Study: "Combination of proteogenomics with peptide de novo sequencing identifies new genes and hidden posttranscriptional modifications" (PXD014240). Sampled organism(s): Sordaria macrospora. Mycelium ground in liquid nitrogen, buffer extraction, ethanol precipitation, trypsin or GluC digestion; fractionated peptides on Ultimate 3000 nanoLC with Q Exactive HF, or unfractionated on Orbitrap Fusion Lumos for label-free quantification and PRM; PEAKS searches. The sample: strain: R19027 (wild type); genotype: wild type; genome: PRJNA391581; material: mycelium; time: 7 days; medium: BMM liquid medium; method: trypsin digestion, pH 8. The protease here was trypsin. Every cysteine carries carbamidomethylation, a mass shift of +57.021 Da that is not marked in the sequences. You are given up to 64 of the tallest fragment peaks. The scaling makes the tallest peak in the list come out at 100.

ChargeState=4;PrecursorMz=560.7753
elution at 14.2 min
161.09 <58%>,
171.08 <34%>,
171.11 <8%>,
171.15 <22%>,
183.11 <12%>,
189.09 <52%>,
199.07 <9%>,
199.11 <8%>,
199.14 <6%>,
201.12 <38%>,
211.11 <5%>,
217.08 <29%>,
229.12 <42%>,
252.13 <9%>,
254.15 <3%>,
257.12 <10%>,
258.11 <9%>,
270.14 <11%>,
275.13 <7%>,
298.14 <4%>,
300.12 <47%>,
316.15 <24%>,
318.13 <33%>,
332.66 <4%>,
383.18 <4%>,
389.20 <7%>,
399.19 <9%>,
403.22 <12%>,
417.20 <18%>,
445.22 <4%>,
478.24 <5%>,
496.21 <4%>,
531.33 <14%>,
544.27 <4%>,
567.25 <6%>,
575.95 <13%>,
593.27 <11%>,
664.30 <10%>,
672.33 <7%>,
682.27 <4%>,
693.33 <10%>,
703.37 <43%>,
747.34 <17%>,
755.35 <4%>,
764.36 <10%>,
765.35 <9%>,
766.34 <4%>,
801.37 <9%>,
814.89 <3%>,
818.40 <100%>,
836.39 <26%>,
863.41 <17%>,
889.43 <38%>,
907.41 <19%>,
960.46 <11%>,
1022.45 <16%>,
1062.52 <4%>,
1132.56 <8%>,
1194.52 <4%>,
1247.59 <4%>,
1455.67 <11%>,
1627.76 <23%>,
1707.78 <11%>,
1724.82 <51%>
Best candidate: TSEVVPTAAHDATAAN(+0.98)GDKKQQ 0.99
PTMs: deamidation on N16
Chemical formula: C92H150N28O37
Calculated monoisotopic mass: 2239.0717 Da
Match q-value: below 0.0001
From protein: Mitochondrial intermembrane space import and assembly protein 40 (SMACR_05634, A0A8S8ZMG5)
Neutral mass: 2239.072 Da
Explained peaks:
| m/z | ion |
|---|---|
| 161.09 | a2 |
| 171.08 | b2-H2O |
| 171.11 | internal PT-CO |
| 171.15 | internal VV-CO |
| 189.09 | b2 |
| 199.07 | internal SE-H2O |
| 199.11 | internal PT |
| 199.14 | internal VV |
| 201.12 | internal EV-CO |
| 211.11 | internal EV-H2O |
| 217.08 | internal SE |
| 229.12 | internal EV |
| 252.13 | internal PTA-H2O |
| 257.12 | y2-H2O |
| 258.11 | y2-NH3 |
| 270.14 | internal PTA |
| 275.13 | y2 |
| 298.14 | internal SEV-H2O |
| 300.12 | b3-H2O |
| 316.15 | internal SEV |
| 318.13 | b3 |
| 389.20 | a4 |
| 399.19 | b4-H2O |
| 403.22 | y3 |
| 417.20 | b4 |
| 445.22 | y8 2+ |
| 478.24 | internal PTAAH |
| 531.33 | y4 |
| 593.27 | internal PTAAHD |
| 703.37 | y6 |
| 755.35 | y15-NH3 2+ |
| 801.37 | y7-NH3 |
| 818.40 | y7 |
| 889.43 | y8 |
| 960.46 | y9 |
| 1132.56 | y11 |
| 1247.59 | y12 |
| 1455.67 | y14 |
| 1627.76 | y16 |
| 1707.78 | y17-NH3 |
| 1724.82 | y17 |